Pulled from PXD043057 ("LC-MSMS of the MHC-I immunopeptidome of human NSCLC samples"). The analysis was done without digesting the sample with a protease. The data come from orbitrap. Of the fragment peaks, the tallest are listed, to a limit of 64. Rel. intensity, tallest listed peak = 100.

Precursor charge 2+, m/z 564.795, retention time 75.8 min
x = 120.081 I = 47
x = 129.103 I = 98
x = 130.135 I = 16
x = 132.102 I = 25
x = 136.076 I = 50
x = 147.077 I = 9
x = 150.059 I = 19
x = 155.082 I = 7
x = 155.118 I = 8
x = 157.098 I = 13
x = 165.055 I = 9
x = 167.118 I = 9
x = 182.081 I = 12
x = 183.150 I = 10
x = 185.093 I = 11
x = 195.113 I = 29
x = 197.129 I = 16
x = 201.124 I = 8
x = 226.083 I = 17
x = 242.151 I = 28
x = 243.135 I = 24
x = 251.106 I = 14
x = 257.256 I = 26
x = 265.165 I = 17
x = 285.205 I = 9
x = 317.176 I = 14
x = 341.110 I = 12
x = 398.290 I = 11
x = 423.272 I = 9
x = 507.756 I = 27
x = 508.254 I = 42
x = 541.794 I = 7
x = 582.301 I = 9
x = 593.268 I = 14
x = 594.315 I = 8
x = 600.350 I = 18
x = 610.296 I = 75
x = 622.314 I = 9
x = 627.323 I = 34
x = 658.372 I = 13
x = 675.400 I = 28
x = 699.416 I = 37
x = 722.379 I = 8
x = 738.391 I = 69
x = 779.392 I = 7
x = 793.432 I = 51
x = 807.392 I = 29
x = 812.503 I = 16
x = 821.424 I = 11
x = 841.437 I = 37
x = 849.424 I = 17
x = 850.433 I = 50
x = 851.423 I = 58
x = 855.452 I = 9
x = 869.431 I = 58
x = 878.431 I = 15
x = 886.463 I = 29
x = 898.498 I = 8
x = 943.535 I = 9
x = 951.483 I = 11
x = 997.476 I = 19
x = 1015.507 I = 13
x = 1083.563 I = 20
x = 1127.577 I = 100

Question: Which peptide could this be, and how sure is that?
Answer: (-17.03)-QNDLRKMQL, confident, 99%

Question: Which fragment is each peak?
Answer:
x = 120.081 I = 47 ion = ?
x = 129.103 I = 98 ion = ?
x = 130.135 I = 16 ion = ?
x = 132.102 I = 25 ion = y1
x = 136.076 I = 50 ion = ?
x = 147.077 I = 9 ion = ?
x = 150.059 I = 19 ion = ?
x = 155.082 I = 7 ion = ?
x = 155.118 I = 8 ion = ?
x = 157.098 I = 13 ion = ?
x = 165.055 I = 9 ion = ?
x = 167.118 I = 9 ion = ?
x = 182.081 I = 12 ion = ?
x = 183.150 I = 10 ion = ?
x = 185.093 I = 11 ion = ?
x = 195.113 I = 29 ion = ?
x = 197.129 I = 16 ion = ?
x = 201.124 I = 8 ion = ?
x = 226.083 I = 17 ion = b2
x = 242.151 I = 28 ion = y2-H2O
x = 243.135 I = 24 ion = y2-NH3
x = 251.106 I = 14 ion = ?
x = 257.256 I = 26 ion = ?
x = 265.165 I = 17 ion = ?
x = 285.205 I = 9 ion = ?
x = 317.176 I = 14 ion = ?
x = 341.110 I = 12 ion = b3
x = 398.290 I = 11 ion = int LRK
x = 423.272 I = 9 ion = ?
x = 507.756 I = 27 ion = ?
x = 508.254 I = 42 ion = ?
x = 541.794 I = 7 ion = ?
x = 582.301 I = 9 ion = a5
x = 593.268 I = 14 ion = b5-NH3
x = 594.315 I = 8 ion = ?
x = 600.350 I = 18 ion = ?
x = 610.296 I = 75 ion = b5
x = 622.314 I = 9 ion = ?
x = 627.323 I = 34 ion = ?
x = 658.372 I = 13 ion = y5-NH3
x = 675.400 I = 28 ion = y5
x = 699.416 I = 37 ion = ?
x = 722.379 I = 8 ion = ?
x = 738.391 I = 69 ion = b6
x = 779.392 I = 7 ion = ?
x = 793.432 I = 51 ion = ?
x = 807.392 I = 29 ion = ?
x = 812.503 I = 16 ion = ?
x = 821.424 I = 11 ion = ?
x = 841.437 I = 37 ion = a7
x = 849.424 I = 17 ion = ?
x = 850.433 I = 50 ion = ?
x = 851.423 I = 58 ion = b7-H2O
x = 855.452 I = 9 ion = ?
x = 869.431 I = 58 ion = b7
x = 878.431 I = 15 ion = ?
x = 886.463 I = 29 ion = ?
x = 898.498 I = 8 ion = ?
x = 943.535 I = 9 ion = ?
x = 951.483 I = 11 ion = ?
x = 997.476 I = 19 ion = ?
x = 1015.507 I = 13 ion = ?
x = 1083.563 I = 20 ion = ?
x = 1127.577 I = 100 ion = ?

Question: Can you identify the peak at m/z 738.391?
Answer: The m/z 738.391 peak is b6, meaning the first 6 residues (QNDLRK), charge 1+.

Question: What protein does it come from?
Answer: Splicing factor 1 (SF1, Q15637), residues 236 to 244.

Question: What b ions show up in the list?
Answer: b2, b3, b5, b6 and b7.

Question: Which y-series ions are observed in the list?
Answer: y1 and y5.